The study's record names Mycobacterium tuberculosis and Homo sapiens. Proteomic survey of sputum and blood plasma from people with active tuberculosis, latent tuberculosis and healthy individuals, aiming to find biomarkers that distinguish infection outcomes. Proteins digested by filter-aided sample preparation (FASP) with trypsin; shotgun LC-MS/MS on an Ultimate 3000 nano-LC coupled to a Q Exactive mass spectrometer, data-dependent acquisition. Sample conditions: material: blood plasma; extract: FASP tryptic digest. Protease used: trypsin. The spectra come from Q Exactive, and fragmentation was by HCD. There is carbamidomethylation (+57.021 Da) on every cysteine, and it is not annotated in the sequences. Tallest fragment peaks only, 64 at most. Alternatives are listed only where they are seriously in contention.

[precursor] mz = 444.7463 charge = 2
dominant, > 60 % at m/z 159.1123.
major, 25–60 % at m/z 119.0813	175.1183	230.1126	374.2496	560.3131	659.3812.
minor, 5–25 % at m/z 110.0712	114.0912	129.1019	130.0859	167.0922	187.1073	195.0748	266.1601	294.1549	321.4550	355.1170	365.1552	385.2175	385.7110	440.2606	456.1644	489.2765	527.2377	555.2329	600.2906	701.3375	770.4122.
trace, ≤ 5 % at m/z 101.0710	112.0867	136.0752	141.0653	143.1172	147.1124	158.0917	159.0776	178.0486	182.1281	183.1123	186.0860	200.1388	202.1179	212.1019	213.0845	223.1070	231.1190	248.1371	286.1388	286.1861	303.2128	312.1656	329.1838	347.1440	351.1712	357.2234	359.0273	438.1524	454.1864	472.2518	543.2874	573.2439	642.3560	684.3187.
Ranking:
1. TQVADAKR (confidence 99%)
Formula: C36H65N13O13
Mass error: -5.0 ppm
Intensity explained: 38%
Bond coverage: 6 of 7
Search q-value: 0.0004
Protein: Inter-alpha-trypsin inhibitor heavy chain H2 (ITIH2, P19823)
Taxon: Homo sapiens
Precursor neutral mass: 887.478 Da
Fragment ions: 101.0710 immonium Q | 112.0867 immonium R-NH3 | 158.0917 y1-NH3 | 175.1183 y1 | 202.1179 a2 | 212.1019 b2-H2O | 213.0845 b2-NH3 | 230.1126 b2 | 286.1388 internal VAD | 286.1861 y2-NH3 | 303.2128 y2 | 329.1838 b3 | 357.2234 y3-NH3 | 374.2496 y3 | 385.2175 y7-H2O²⁺ | 385.7110 y7-NH3²⁺ | 472.2518 y4-NH3 | 489.2765 y4 | 543.2874 y5-NH3 | 560.3131 y5 | 642.3560 y6-NH3 | 659.3812 y6 | 770.4122 y7-NH3